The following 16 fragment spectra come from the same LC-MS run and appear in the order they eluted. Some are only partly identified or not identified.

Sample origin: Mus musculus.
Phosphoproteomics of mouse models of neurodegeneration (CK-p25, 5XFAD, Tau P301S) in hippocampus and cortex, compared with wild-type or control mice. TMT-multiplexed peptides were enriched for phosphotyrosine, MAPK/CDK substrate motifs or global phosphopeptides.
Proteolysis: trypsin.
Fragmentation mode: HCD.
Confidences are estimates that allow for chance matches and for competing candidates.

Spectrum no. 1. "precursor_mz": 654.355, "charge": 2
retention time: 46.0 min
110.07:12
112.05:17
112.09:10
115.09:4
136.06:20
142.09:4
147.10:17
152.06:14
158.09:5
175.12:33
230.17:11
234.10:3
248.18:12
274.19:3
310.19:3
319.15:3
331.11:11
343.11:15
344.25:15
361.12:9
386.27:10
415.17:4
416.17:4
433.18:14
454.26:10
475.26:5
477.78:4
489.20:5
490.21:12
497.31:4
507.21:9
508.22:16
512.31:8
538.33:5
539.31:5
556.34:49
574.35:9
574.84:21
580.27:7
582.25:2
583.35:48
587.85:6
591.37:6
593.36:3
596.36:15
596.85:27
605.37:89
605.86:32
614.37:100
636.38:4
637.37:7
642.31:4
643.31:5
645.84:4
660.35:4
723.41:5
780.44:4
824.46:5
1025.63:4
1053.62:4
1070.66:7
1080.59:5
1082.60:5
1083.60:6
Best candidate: [+229.1629]-RTSPPVS[+79.9663]VR
ID confidence: favoured, 80%
Runners-up: [+229.1629]-RTS[+79.9663]PPVSVR, outside chance, 15%
Species: Mus musculus
Identified fragments under the best match: imm(R-17) 112.09 | y1-17 158.09 | y1 175.12 | intact tag 230.17 | y2 274.19 | b1 386.27 | b3-18 556.34 | b3 574.35 | p-98^2 605.37 | y6-98 636.38 | p-17^2 645.84 | y7-98 723.41 | y8-98 824.46

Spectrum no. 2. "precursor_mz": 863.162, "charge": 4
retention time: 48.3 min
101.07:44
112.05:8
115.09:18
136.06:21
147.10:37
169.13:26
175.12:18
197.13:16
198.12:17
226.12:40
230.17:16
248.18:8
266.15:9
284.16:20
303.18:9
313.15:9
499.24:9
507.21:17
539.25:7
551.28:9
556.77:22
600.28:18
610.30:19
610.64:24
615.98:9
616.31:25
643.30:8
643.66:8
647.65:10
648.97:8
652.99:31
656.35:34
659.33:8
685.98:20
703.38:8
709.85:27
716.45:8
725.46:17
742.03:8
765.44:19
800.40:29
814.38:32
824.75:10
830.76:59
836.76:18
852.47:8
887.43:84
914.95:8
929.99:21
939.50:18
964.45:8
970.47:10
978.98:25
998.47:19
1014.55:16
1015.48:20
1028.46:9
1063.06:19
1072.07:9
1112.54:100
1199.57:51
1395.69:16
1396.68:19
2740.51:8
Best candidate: [+229.1629]-SRS[+79.9663]PSQQRLS[+79.9663]PQGQQPVSPQSGSPQQQR
ID confidence: outside chance, 30%
Runners-up: [+229.1629]-S[+79.9663]RSPSQQRLS[+79.9663]PQGQQPVSPQSGSPQQQR, outside chance, 25%; [+229.1629]-S[+79.9663]RS[+79.9663]PSQQRLSPQGQQPVSPQSGSPQQQR, outside chance, 15%; [+229.1629]-SRSPS[+79.9663]QQRLS[+79.9663]PQGQQPVSPQSGSPQQQR, outside chance, 10%; anything else, outside chance, 20%
Identified fragments under the best match: imm(Q) 101.07 | int PV-28 169.13 | y1 175.12 | int PV 197.13 | int PQ-28 198.12 | int PQ 226.12 | intact tag 230.17 | int PVS-18 266.15 | int PVS 284.16 | y2 303.18 | int PSQ 313.15 | y9-18^2 499.24 | int PQGQQ 539.25 | y10^2 556.77 | y11^2 600.28 | y5 656.35 | b10-98^2 709.85 | y7 800.40 | y8 887.43 | b14-98^2 914.95 | b24^3 964.45 | b15-98^2 978.98 | y9-17 998.47 | y9 1015.48 | y10 1112.54 | y11 1199.57 | y13 1395.69 | y13 iso1 1396.68

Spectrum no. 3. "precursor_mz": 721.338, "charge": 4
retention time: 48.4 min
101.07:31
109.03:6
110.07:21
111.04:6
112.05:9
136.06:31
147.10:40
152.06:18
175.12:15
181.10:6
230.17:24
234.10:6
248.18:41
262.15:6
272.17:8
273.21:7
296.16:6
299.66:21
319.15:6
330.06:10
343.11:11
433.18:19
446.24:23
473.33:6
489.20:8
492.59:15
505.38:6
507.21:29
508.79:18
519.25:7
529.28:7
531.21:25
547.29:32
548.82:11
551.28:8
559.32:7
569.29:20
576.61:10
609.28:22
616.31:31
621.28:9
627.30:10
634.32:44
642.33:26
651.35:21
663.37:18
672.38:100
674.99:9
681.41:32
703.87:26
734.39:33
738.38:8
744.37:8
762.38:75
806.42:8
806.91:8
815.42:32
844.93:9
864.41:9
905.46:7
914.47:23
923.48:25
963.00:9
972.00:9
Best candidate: [+229.1629]-SETSQPPTPGS[+79.9663]PSHS[+79.9663]PLHSGPRPR
ID confidence: uncertain, 50%
Runners-up: [+229.1629]-SETSQPPTPGS[+79.9663]PS[+79.9663]HSPLHSGPRPR, outside chance, 20%; [+229.1629]-SETSQPPT[+79.9663]PGSPSHS[+79.9663]PLHSGPRPR, outside chance, 10%; anything else, outside chance, 20%
Identified fragments under the best match: imm(Q) 101.07 | imm(H) 110.07 | y1 175.12 | intact tag 230.17 | y2 272.17 | int PPT 296.16 | b2 446.24 | y9^2 508.79 | b3-18 529.28 | b3 547.29 | b4-18 616.31 | b4 634.32 | y13-98^2 703.87 | a5 734.39 | b5-18 744.37 | b5 762.38 | y16-98^2 864.41

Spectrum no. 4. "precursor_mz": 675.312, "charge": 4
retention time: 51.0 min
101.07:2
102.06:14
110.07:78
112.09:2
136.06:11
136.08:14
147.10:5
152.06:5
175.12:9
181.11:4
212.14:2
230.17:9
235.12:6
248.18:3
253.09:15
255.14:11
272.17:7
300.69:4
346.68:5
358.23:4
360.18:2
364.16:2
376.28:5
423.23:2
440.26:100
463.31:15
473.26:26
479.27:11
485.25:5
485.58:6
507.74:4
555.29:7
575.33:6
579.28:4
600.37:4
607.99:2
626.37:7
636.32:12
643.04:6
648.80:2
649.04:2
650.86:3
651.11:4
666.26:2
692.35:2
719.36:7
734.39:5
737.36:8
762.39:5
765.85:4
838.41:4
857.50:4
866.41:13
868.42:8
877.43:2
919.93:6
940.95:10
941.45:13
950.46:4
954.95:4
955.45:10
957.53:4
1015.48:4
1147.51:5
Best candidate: [+229.1629]-GADYTEPDS[+79.9663]PREPPGGAHDPAPR
ID confidence: secure, 99%
Chemical formula: C109[13C]4H170N32[15N]O42P; Intensity explained: 65%; Bond coverage: 12 of 22; Species: Mus musculus
Identified fragments: imm(E) 102.06 | imm(H) 110.07 | imm(R-17) 112.09 | imm(Y) 136.08 | y1 175.12 | intact tag 230.17 | int HD 253.09 | y2-17 255.14 | y2 272.17 | y6^2 346.68 | b2 358.23 | y4-17 423.23 | y4 440.26 | b3 473.26 | y14^3 485.25 | y14^3 iso1 485.58 | y5 555.29 | b4 636.32 | y6 692.35 | b5-18 719.36 | b5 737.36 | a6 838.41 | b6 866.41 | y9 877.43 | b17-98^2 954.95 | b9-98 1147.51

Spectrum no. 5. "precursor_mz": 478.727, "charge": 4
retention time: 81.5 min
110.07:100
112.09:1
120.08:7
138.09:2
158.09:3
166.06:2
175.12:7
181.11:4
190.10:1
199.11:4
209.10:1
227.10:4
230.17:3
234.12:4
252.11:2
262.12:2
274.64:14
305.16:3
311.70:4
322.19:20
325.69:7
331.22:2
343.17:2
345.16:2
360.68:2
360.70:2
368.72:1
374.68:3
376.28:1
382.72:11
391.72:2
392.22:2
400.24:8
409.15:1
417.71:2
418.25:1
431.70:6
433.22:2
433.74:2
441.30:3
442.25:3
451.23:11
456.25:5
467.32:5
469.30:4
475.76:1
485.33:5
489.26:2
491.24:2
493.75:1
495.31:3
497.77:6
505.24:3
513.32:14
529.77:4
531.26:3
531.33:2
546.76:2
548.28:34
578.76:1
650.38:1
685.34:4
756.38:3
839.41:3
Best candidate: [+229.1629]-TS[+79.9663]IHNFM[+15.9949]AHPEFR
ID confidence: probable, 95%
Runners-up: [+229.1629]-T[+79.9663]SIHNFM[+15.9949]AHPEFR, outside chance, 5%
Chemical formula: C79[13C]4H124N22[15N]O25PS; Intensity explained: 82%; Bond coverage: 10 of 12; Species: Mus musculus
Identified fragments under the best match: imm(H) 110.07 | imm(R-17) 112.09 | imm(F) 120.08 | y1-17 158.09 | y1 175.12 | int AH-28 181.11 | int PE-28 199.11 | int AH 209.10 | int PE 227.10 | intact tag 230.17 | int NF-28 234.12 | int HN 252.11 | int NF 262.12 | y4^2 274.64 | y2-17 305.16 | y2 322.19 | b4-98^2 325.69 | b1 331.22 | y5^2 343.17 | b4^2 374.68 | b5-98^2 382.72 | b2-98 400.24 | int NFM[+15.9949] 409.15 | b5^2 431.70 | y3-18 433.22 | y3 451.23 | b6-98^2 456.25 | b6^2 505.24 | b3-98 513.32 | b7-98^2 529.77 | y4-17 531.26 | y4 548.28 | b7^2 578.76 | b4-98 650.38 | y5 685.34 | y6 756.38 | y7-64 839.41

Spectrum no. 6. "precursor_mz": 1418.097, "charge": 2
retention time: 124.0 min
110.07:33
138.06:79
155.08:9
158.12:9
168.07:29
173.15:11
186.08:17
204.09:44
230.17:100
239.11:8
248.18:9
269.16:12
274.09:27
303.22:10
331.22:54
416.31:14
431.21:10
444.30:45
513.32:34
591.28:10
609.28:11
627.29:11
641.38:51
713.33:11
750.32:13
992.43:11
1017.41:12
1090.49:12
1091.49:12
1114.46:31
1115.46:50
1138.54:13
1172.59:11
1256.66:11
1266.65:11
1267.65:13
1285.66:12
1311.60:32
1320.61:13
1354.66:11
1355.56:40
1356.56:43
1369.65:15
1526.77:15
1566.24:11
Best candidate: [+229.1629]-TLS[+79.9663]QSSES[+79.9663]GTLPSGPPGHTMEVSC[+57.0215]
ID confidence: outside chance, 30%
Runners-up: [+229.1629]-TLS[+79.9663]QSSESGT[+79.9663]LPSGPPGHTMEVSC[+57.0215], outside chance, 25%; [+229.1629]-TLS[+79.9663]QSS[+79.9663]ESGTLPSGPPGHTMEVSC[+57.0215], outside chance, 20%; [+229.1629]-TLS[+79.9663]QS[+79.9663]SESGTLPSGPPGHTMEVSC[+57.0215], outside chance, 10%; anything else, outside chance, 15%
Identified fragments under the best match: imm(H) 110.07 | intact tag 230.17 | a1 303.22 | b1 331.22 | a2 416.31 | b2 444.30 | b3-98 513.32 | b4-98 641.38 | y9 1017.41 | y10 1114.46 | y13 1355.56 | y13 iso1 1356.56

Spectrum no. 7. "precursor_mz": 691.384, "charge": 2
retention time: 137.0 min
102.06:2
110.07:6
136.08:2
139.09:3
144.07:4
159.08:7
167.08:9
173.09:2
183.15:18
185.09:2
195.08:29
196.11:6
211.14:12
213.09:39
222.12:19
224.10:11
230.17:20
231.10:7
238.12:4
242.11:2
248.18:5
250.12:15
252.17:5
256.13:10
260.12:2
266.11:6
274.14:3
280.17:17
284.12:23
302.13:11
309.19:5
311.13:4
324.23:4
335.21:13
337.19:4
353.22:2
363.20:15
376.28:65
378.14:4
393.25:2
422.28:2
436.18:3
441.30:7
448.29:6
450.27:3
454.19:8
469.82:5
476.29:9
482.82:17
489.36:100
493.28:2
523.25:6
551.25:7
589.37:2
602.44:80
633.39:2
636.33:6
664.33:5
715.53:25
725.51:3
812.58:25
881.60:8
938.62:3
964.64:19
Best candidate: [+42.0106]-TSATS[+79.9663]PIILK[+229.1629]
ID confidence: secure, 98%
Chemical formula: C56[13C]4H106N12[15N]O21P; Intensity explained: 61%; Bond coverage: 8 of 9; Species: Mus musculus
Identified fragments: b1 144.07 | int SA 159.08 | int AT 173.09 | int PI-28 183.15 | int PI 211.14 | b2-18 213.09 | intact tag 230.17 | b2 231.10 | int SAT-18 242.11 | int SAT 260.12 | a3 274.14 | b3-18 284.12 | b3 302.13 | int PII 324.23 | y1 376.28 | int S[+79.9663]PI 378.14 | y6-98^2 441.30 | y2 489.36 | y3 602.44 | y4 715.53 | y5 812.58 | y6-98 881.60

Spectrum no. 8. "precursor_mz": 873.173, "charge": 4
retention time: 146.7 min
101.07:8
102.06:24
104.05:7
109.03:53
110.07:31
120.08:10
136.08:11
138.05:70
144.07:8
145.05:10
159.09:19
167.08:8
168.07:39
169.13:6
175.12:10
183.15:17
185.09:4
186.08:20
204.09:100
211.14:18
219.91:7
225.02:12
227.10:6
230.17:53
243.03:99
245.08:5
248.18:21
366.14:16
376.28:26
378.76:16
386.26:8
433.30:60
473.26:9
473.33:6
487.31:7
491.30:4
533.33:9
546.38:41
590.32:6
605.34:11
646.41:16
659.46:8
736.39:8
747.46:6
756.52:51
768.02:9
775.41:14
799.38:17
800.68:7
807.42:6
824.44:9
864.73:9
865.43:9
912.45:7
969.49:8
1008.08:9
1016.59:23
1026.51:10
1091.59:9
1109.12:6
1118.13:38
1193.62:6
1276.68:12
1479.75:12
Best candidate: [+229.1629]-ENPNDLGGWAAHGDRES[+79.9663]PADLLEMNDK[+229.1629]
ID confidence: probable, 90%
Chemical formula: C139[13C]8H228N39[15N]2O53PS; Intensity explained: 20%; Bond coverage: 10 of 26; Species: Mus musculus
Identified fragments: imm(E) 102.06 | imm(M) 104.05 | imm(H) 110.07 | imm(W) 159.09 | intact tag 230.17 | y1 376.28 | b2 473.26 | y2 491.30 | y3 605.34 | y4 736.39 | b5 799.38 | y5 865.43 | b7 969.49 | b8 1026.51 | y7 1091.59

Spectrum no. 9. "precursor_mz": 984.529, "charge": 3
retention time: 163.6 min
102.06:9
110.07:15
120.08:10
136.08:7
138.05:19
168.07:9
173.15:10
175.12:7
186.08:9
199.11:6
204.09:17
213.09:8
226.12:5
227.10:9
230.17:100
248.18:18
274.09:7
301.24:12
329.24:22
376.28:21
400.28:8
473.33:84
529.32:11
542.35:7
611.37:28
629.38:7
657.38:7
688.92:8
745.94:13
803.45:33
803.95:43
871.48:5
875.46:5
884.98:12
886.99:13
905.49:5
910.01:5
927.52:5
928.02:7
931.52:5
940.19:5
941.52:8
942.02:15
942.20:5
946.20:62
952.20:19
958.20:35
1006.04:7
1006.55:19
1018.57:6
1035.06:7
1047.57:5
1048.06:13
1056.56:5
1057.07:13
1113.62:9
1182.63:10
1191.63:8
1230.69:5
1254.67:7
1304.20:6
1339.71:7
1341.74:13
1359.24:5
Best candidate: [+229.1629]-VAEQTFIK[+229.1629]DDYLETLSS[+79.9663]PK[+229.1629]
ID confidence: probable, 90%
Runners-up: [+229.1629]-VAEQTFIK[+229.1629]DDYLETLS[+79.9663]SPK[+229.1629], outside chance, 5%
Chemical formula: C122[13C]12H215N25[15N]3O43P; Intensity explained: 52%; Bond coverage: 14 of 18; Species: Mus musculus
Identified fragments under the best match: imm(E) 102.06 | imm(F) 120.08 | imm(Y) 136.08 | intact tag 230.17 | a1 301.24 | b1 329.24 | y1 376.28 | b2 400.28 | y2 473.33 | b3 529.32 | y3-98 542.35 | y4-98 629.38 | b4 657.38 | b9^2 745.94 | b10^2 803.45 | b10^2 iso1 803.95 | b11^2 884.98 | b6 905.49 | b12^2 941.52 | b12^2 iso1 942.02 | b13^2 1006.04 | b7 1018.57 | b14-18^2 1047.57 | b14-17^2 1048.06 | b14^2 1056.56 | b14^2 iso1 1057.07

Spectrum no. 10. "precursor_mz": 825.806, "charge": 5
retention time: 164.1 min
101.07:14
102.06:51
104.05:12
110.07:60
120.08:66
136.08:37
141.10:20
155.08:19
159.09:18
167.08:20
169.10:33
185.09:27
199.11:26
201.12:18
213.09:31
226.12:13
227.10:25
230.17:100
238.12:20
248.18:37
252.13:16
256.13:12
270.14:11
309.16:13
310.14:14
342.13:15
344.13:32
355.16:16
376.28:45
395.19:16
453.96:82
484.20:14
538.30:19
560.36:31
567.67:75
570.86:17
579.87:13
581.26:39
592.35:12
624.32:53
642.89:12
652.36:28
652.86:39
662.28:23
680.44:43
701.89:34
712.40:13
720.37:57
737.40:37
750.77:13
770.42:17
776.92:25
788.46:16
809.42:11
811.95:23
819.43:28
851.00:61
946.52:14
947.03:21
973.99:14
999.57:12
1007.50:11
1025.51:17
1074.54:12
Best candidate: [+229.1629]-SGSYLNSSINS[+79.9663]AWSEHS[+79.9663]LDPEDIRDELK[+229.1629]K[+229.1629]
ID confidence: outside chance, 35%
Runners-up: [+229.1629]-SGSYLNSSINSAWS[+79.9663]EHS[+79.9663]LDPEDIRDELK[+229.1629]K[+229.1629], outside chance, 30%; [+229.1629]-SGSYLNS[+79.9663]SINSAWSEHS[+79.9663]LDPEDIRDELK[+229.1629]K[+229.1629], outside chance, 10%; [+229.1629]-SGSYLNSSINS[+79.9663]AWS[+79.9663]EHSLDPEDIRDELK[+229.1629]K[+229.1629], outside chance, 5%; anything else, outside chance, 20%
Identified fragments under the best match: imm(E) 102.06 | imm(H) 110.07 | imm(Y) 136.08 | imm(W) 159.09 | intact tag 230.17 | int DPE 342.13 | y1 376.28 | y7^3 453.96 | y10^3 567.67 | b4 624.32 | y7^2 680.44 | b5 737.40 | y10^2 851.00 | y13-98^2 999.57 | b8-18 1007.50 | b8 1025.51

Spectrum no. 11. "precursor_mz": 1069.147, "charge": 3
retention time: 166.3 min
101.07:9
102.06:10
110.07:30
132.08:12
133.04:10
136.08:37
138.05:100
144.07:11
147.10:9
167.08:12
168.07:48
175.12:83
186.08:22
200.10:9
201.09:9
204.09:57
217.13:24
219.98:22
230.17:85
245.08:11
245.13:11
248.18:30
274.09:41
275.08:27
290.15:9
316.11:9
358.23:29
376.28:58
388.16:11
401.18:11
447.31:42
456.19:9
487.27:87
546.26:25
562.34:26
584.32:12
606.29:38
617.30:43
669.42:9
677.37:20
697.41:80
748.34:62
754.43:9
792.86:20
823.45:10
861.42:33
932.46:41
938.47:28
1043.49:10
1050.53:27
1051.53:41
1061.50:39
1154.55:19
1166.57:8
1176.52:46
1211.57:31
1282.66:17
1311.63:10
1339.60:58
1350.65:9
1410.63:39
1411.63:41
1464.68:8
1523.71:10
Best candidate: [+229.1629]-QEPLGS[+79.9663]DSEGVNC[+57.0215]LAYDEAIMAQQDR
ID confidence: favoured, 75%
Runners-up: [+229.1629]-QEPLGSDS[+79.9663]EGVNC[+57.0215]LAYDEAIMAQQDR, outside chance, 20%
Species: Mus musculus
Identified fragments under the best match: imm(Q) 101.07 | imm(E) 102.06 | imm(C(cam)) 133.04 | imm(Y) 136.08 | y1 175.12 | int AQ 200.10 | int EA 201.09 | intact tag 230.17 | int DE 245.08 | int NC[+57.0215] 275.08 | y2 290.15 | int DEA 316.11 | b1 358.23 | int NC[+57.0215]L 388.16 | y3-17 401.18 | b2 487.27 | y4 546.26 | b3 584.32 | y5 617.30 | a4 669.42 | b4 697.41 | y6 748.34 | b5 754.43 | b6-98 823.45 | y7 861.42 | y8 932.46 | b7-98 938.47 | y9-18 1043.49 | y9 1061.50 | b9-98 1154.55 | y10 1176.52 | b10-98 1211.57 | y11 1339.60 | y12 1410.63 | y12 iso1 1411.63 | y13 1523.71

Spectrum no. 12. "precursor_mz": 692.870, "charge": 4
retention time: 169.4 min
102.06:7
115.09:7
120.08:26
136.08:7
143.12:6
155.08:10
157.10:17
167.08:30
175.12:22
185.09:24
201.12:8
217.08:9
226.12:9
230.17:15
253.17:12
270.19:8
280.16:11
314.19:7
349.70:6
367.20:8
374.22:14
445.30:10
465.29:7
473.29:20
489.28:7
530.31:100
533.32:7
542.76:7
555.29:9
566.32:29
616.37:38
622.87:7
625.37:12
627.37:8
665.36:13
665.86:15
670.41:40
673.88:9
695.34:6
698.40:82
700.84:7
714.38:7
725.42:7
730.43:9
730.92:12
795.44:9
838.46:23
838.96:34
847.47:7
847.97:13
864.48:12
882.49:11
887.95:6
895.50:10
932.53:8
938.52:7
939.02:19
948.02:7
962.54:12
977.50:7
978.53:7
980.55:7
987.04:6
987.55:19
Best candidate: [+229.1629]-GSVGPAPSLSELDLRPPS[+79.9663]PINLSR
ID confidence: probable, 95%
Runners-up: [+229.1629]-GSVGPAPSLSELDLRPPSPINLS[+79.9663]R, outside chance, 5%
Chemical formula: C115[13C]4H200N32[15N]O40P; Intensity explained: 66%; Bond coverage: 9 of 23; Species: Mus musculus
Identified fragments under the best match: imm(E) 102.06 | int GP 155.08 | int VG 157.10 | int PS-18 167.08 | y1 175.12 | int PS 185.09 | int SL 201.12 | int SE 217.08 | int GPA 226.12 | intact tag 230.17 | int LR 270.19 | b2 374.22 | a3 445.30 | b3 473.29 | y4 489.28 | b4 530.31 | y11-98^2 616.37 | b5 627.37 | y11^2 665.36 | y11^2 iso1 665.86 | a6 670.41 | y12-98^2 673.88 | b6 698.40 | y13-98^2 730.43 | y15-98^2 838.46 | y15-98^2 iso1 838.96 | b8-18 864.48 | b8 882.49 | y17-98^2 938.52 | y9-98 962.54 | y18-98^2 987.04

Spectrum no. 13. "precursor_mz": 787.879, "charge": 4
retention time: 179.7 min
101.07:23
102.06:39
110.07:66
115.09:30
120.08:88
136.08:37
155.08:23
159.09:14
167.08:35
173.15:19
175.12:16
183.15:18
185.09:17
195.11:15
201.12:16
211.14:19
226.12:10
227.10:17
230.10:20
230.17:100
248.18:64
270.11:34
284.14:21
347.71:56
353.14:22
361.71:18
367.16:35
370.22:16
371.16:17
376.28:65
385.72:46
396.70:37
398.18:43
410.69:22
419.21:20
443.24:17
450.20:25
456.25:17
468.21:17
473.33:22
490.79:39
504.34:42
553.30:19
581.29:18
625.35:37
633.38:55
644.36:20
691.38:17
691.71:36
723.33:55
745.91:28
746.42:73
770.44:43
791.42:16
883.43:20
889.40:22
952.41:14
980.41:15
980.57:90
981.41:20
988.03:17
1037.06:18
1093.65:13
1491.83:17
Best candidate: [+229.1629]-SGS[+79.9663]LS[+79.9663]PC[+57.0215]PPGDTLPWNLPLHEQK[+229.1629]
ID confidence: favoured, 80%
Runners-up: [+229.1629]-S[+79.9663]GSLS[+79.9663]PC[+57.0215]PPGDTLPWNLPLHEQK[+229.1629], outside chance, 10%
Species: Mus musculus
Identified fragments under the best match: imm(Q) 101.07 | imm(E) 102.06 | imm(H) 110.07 | imm(W) 159.09 | intact tag 230.17 | int PGD 270.11 | int PPGD 367.16 | int PGDT 371.16 | y1 376.28 | y4^2 385.72 | int PWN 398.18 | b3-98 443.24 | int PPGDT 468.21 | y6^2 490.79 | y2 504.34 | int PPGDTL 581.29 | y3 633.38 | b5-98 723.33 | y10^2 745.91 | y4 770.44 | b7-98 980.41 | y6 980.57 | y7 1093.65

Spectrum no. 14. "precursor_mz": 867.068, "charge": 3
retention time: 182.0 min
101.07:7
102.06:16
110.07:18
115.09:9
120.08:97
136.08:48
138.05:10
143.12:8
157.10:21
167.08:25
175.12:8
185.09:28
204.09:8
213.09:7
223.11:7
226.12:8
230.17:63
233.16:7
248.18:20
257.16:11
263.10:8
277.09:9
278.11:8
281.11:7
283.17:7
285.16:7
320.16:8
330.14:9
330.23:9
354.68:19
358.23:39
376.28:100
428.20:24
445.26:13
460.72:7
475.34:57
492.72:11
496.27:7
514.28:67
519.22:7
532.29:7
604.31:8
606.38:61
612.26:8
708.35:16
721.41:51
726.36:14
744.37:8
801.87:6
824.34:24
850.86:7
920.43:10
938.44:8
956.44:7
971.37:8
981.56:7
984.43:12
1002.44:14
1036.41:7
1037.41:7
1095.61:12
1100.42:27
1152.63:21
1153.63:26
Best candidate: [+229.1629]-GASS[+79.9663]PDM[+15.9949]EPSYGGGLFDMVK[+229.1629]
ID confidence: secure, 99%
Chemical formula: C104[13C]8H174N23[15N]2O39PS2; Intensity explained: 75%; Bond coverage: 13 of 19; Species: Mus musculus
Identified fragments: imm(E) 102.06 | imm(F) 120.08 | imm(Y) 136.08 | int PS-28 157.10 | int PS-18 167.08 | int PS 185.09 | int PD 213.09 | intact tag 230.17 | int FD 263.10 | int M[+15.9949]E 277.09 | int YGG 278.11 | int GGGL 285.16 | a2 330.23 | b2 358.23 | y1 376.28 | b3 445.26 | y2 475.34 | b4-98 514.28 | int PSYGGG 519.22 | y3 606.38 | b4 612.26 | y4 721.41 | b6-98 726.36 | b6 824.34 | b7 971.37 | y6 981.56 | b8-98 1002.44 | b8-64 1036.41 | b8-64 iso1 1037.41 | y8 1095.61 | b8 1100.42 | y9 1152.63 | y9 iso1 1153.63

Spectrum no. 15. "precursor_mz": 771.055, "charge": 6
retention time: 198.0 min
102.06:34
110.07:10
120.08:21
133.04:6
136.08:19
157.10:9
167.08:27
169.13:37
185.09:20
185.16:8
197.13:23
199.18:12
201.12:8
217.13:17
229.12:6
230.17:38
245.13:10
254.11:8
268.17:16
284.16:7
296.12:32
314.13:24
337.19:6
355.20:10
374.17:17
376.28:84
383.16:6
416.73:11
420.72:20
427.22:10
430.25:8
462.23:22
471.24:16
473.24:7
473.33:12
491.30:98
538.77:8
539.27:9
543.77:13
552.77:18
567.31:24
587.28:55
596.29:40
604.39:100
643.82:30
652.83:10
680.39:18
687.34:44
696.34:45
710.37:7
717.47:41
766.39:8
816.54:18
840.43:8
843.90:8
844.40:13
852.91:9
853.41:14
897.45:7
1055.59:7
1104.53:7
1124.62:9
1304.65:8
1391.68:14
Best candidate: [+229.1629]-AEHIC[+57.0215]TYSLSPSELPVASVEK[+229.1629]DS[+79.9663]PES[+79.9663]PFEVIIDK[+229.1629]
ID confidence: outside chance, 30%
Runners-up: [+229.1629]-AEHIC[+57.0215]TYSLSPS[+79.9663]ELPVASVEK[+229.1629]DSPES[+79.9663]PFEVIIDK[+229.1629], outside chance, 15%; [+229.1629]-AEHIC[+57.0215]TYSLSPS[+79.9663]ELPVASVEK[+229.1629]DS[+79.9663]PESPFEVIIDK[+229.1629], outside chance, 15%; [+229.1629]-AEHIC[+57.0215]TYSLSPSELPVAS[+79.9663]VEK[+229.1629]DSPES[+79.9663]PFEVIIDK[+229.1629], outside chance, 10%; anything else, outside chance, 30%
Identified fragments under the best match: imm(E) 102.06 | imm(H) 110.07 | imm(F) 120.08 | imm(C(cam)) 133.04 | imm(Y) 136.08 | int SP-28 157.10 | int SP-18 167.08 | int PV-28 169.13 | int SP 185.09 | int PV 197.13 | int SL 201.12 | int PF-28 217.13 | int VE 229.12 | intact tag 230.17 | int PF 245.13 | int PVA 268.17 | b3^2 284.16 | int PSE-18 296.12 | int PSE 314.13 | int PVAS 355.20 | int PFE 374.17 | y1 376.28 | b5^2 420.72 | int PSEL 427.22 | b2 430.25 | b6-18^2 462.23 | b6^2 471.24 | int PFEV 473.24 | y2 491.30 | b7-18^2 543.77 | b7^2 552.77 | b3 567.31 | b8-18^2 587.28 | b8^2 596.29 | y3 604.39 | b9-18^2 643.82 | b9^2 652.83 | b4 680.39 | b10-18^2 687.34 | b10^2 696.34 | y4 717.47 | y5 816.54 | b5 840.43 | b13-18^2 843.90 | b13-18^2 iso1 844.40 | b13^2 852.91 | b13^2 iso1 853.41 | b7 1104.53 | b9 1304.65 | b10 1391.68

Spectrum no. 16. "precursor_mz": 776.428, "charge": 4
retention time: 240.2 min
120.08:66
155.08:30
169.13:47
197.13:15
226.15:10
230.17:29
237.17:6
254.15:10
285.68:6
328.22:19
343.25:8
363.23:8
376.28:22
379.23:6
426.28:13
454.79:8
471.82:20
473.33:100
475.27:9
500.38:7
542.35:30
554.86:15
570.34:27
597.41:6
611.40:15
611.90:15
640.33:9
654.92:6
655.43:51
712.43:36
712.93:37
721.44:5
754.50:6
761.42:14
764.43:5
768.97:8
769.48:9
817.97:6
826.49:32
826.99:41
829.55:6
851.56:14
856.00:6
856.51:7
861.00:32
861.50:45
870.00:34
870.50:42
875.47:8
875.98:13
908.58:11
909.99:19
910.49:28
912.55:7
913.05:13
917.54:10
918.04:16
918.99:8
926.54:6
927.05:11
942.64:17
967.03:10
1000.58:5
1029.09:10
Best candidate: [+229.1629]-IEK[+229.1629]LPS[+79.9663]ISDLDSIFGPVLS[+79.9663]PK[+229.1629]
ID confidence: secure, 99%
Chemical formula: C128[13C]12H233N26[15N]3O44P2; Intensity explained: 80%; Bond coverage: 11 of 20; Species: Mus musculus
Identified fragments: imm(F) 120.08 | int GP 155.08 | int PV-28 169.13 | int PV 197.13 | intact tag 230.17 | y2^2 237.17 | int GPV 254.15 | y4-98^2 328.22 | b1 343.25 | y1 376.28 | y6-98^2 426.28 | y7-98^2 454.79 | b4^2 471.82 | y2 473.33 | y6^2 475.27 | y3-98 542.35 | b6-98^2 554.86 | b7-98^2 611.40 | b7-98^2 iso1 611.90 | y3 640.33 | b8-98^2 654.92 | y4-98 655.43 | b9-98^2 712.43 | b9-98^2 iso1 712.93 | y5-98 754.50 | b9^2 761.42 | b10-98^2 768.97 | b10-98^2 iso1 769.48 | b10^2 817.97 | b11-98^2 826.49 | b11-98^2 iso1 826.99 | b3 829.55 | y6-98 851.56 | b12-98^2 870.00 | b12-98^2 iso1 870.50 | b11^2 875.47 | b11^2 iso1 875.98 | y7-98 908.58 | b12-18^2 909.99 | b12-18^2 iso1 910.49 | b12^2 918.99 | b13-98^2 926.54 | b13-98^2 iso1 927.05 | b4 942.64